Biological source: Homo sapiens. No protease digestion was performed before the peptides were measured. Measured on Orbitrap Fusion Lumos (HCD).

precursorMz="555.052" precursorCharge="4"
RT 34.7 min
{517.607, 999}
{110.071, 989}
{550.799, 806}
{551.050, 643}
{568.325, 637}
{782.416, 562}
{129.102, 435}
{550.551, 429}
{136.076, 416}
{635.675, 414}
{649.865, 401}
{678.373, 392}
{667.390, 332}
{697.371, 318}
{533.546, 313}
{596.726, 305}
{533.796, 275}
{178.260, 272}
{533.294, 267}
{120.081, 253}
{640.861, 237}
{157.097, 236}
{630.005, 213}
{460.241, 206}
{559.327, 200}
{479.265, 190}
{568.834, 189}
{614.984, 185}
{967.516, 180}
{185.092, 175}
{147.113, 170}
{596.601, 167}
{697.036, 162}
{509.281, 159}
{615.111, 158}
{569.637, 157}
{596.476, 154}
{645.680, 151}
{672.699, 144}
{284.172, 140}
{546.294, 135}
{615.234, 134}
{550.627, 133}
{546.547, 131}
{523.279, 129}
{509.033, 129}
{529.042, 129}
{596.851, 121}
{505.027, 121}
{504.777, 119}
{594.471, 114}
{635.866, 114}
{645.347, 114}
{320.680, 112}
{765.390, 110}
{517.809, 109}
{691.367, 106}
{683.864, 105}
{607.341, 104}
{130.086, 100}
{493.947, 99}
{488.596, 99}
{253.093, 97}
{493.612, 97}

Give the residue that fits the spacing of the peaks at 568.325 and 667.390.
The spacing of 99.065 matches valine (V), whose residue mass is 99.068.

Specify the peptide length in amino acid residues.
20 residues.

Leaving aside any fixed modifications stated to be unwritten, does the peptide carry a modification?
Modifications to report: none.

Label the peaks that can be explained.
b14+++ at 517.607 | H immonium at 110.071 | parent-NH3++++ at 550.799 | parent-NH3++++ M+1 at 551.050 | y5 at 568.325 | y7 at 782.416 | y1-H2O at 129.102 | parent-H2O++++ at 550.551 | Y immonium at 136.076 | y17+++ at 635.675 | b12++ at 649.865 | y18+++ at 678.373 | y6 at 667.390 | y19++++ M+1 at 533.546 | y19++++ M+2 at 533.796 | y19++++ at 533.294 | b12-H2O++ at 640.861 | b3++ at 157.097 | y8++ at 460.241 | b11-H2O++ at 559.327 | b13+++ at 479.265 | b18++ at 967.516 | b2 at 185.092 | y1 at 147.113 | y18++++ M+1 at 509.281 | b16+++ at 569.637 | b18+++ M+1 at 645.680 | y2 at 284.172 | b15+++ at 550.627 | y18++++ at 509.033 | b18+++ at 645.347 | b6++ at 320.680 | y7-NH3 at 765.390 | b10++ at 517.809 | y1-NH3 at 130.086 | internal HD at 253.093

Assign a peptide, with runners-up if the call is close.
SPKGNRPAILTYHDVGLNHK
Estimated probability: 0.99